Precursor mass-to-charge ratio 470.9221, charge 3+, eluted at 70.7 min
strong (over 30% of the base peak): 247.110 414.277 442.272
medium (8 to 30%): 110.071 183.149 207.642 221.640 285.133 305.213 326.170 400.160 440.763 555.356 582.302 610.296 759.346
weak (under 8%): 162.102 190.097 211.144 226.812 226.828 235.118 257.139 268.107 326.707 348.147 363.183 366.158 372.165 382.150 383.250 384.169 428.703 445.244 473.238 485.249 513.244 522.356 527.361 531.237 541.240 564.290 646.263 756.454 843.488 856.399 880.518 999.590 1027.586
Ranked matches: {"(tmtpro)-HLPLDFHPM": 0.99}
Modified residues: a TMTpro tag on the N-terminus
Calculated mass: 1409.7450 Da
Mass error: -0.4 ppm
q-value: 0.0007
From protein: Disulfide interchange protein (Bd0789, Q6MPQ8)
Organism: Bdellovibrio bacteriovorus
Peptide ends: one end was not made by the enzyme
Residues whose order the peaks leave open: P8-M9
Peak annotations:
m/z 247.110: y2
m/z 384.169: y3
m/z 531.237: y4
m/z 646.263: y5
m/z 759.346: y6
m/z 856.399: y7
m/z 428.703: y7++
m/z 485.249: y8++
m/z 442.272: b1
m/z 221.640: b1++
m/z 555.356: b2
m/z 326.707: b3++
m/z 383.250: b4++
m/z 880.518: b5
m/z 440.763: b5++
m/z 1027.586: b6
m/z 366.158: y3-H2O
m/z 414.277: a1
m/z 527.361: a2
m/z 999.590: a6
m/z 183.149: LP-CO internal
m/z 211.144: LP internal
m/z 235.118: HP internal
m/z 257.139: FH-CO internal
m/z 285.133: FH internal
m/z 326.170: PLD internal
m/z 400.160: DFH internal
m/z 473.238: PLDF internal
m/z 513.244: LDFH internal
m/z 610.296: PLDFH internal
m/z 110.071: immonium H
m/z 305.213: tag ion

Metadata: Proteins were proteolysed with trypsin. Instrument for these spectra: Orbitrap Fusion Lumos.